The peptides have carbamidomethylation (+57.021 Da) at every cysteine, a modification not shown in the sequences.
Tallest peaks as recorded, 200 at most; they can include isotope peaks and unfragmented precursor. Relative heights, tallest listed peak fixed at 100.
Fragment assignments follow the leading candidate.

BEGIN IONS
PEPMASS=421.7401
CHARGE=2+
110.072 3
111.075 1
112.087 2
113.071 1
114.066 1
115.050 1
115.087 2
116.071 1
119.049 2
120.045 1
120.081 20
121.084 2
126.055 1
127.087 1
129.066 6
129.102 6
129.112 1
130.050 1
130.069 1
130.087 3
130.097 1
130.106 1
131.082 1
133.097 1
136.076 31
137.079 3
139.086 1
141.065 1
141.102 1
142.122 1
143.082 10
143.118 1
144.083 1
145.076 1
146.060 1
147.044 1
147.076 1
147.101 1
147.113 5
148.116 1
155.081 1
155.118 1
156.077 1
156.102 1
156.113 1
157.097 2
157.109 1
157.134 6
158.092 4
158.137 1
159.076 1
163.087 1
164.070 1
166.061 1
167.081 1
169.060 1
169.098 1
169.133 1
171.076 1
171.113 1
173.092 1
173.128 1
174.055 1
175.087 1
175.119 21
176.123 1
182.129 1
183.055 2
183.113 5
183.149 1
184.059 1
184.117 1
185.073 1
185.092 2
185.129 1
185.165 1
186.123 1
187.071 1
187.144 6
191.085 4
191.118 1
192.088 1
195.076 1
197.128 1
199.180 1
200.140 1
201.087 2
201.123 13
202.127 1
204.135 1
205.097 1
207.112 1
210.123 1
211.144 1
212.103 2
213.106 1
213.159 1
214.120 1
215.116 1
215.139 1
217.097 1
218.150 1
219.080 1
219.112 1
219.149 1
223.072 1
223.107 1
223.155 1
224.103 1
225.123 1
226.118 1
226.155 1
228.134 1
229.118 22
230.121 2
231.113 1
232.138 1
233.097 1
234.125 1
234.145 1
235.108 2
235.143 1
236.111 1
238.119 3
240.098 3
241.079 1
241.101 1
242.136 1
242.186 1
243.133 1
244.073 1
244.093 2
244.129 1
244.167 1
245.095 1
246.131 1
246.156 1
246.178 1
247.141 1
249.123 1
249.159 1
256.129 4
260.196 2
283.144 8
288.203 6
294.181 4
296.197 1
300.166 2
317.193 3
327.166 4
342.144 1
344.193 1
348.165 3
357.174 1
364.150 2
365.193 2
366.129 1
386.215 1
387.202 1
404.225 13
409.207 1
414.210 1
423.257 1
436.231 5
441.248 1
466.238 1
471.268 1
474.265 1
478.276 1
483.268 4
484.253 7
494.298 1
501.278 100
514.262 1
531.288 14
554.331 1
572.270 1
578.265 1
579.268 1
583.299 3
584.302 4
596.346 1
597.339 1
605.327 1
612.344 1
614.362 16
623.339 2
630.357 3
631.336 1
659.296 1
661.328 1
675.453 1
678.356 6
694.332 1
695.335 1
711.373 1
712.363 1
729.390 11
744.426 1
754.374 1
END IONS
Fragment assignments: imm. R-NH3 at 112.09 | int. AA-CO at 115.09 | imm. R at 129.11 | int. SA-CO at 131.08 | int. SA-H2O at 141.07 | int. AA at 143.08 | int. AA 13C at 144.08 | int. PS-CO at 157.10 | y1-H2O at 157.11 | y1-NH3 at 158.09 | int. SA at 159.08 | int. PS-H2O at 167.08 | y1 at 175.12 | y1 13C at 176.12 | int. IP-CO at 183.15 | int. PS at 185.09 | a2 at 201.12 | a2 13C at 202.13 | int. IP at 211.14 | b2 at 229.12 | b2 13C at 230.12 | int. PSA-H2O at 238.12 | y5-H2O++ at 242.14 | y2 at 246.16 | int. PSA at 256.13 | y3-NH3 at 300.17 | y3 at 317.19 | int. PSAA at 327.17 | y4-H2O at 386.22 | y4-NH3 at 387.20 | y4 at 404.23 | y5-H2O at 483.27 | y5-NH3 at 484.25 | y5 at 501.28 | y6-H2O at 596.35 | y6-NH3 at 597.34 | y6 at 614.36 | y7-H2O at 711.37 | y7-NH3 at 712.36 | y7 at 729.39
Best hit: IDIPSAAR - 0.99
Modifications: none; Calculated mass: 841.4658 Da; Precursor mass error: -0.1 ppm; Explained intensity: 53%; Backbone bonds with an ion: 7 of 7; Measured neutral mass: 841.466 Da; Order not shown by the fragments: none

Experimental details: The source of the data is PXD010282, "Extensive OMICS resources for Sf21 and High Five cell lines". The study's record names Spodoptera frugiperda and Trichoplusia ni. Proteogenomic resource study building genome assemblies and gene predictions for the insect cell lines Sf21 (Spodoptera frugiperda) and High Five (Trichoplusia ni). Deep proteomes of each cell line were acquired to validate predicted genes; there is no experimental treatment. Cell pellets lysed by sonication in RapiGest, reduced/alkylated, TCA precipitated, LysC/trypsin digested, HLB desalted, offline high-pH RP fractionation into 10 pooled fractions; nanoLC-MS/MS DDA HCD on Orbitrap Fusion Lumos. Sample details: strain: Sf21; material: cells; extract: tryptic peptides, high pH reversed-phase prefractionated; method: MaxQuant Andromeda peak list, HCD FTMS. Peptides were produced with trypsin as the protease. Peaks come from MaxQuant's processed lists, in which most multiply charged fragments are given as 1+.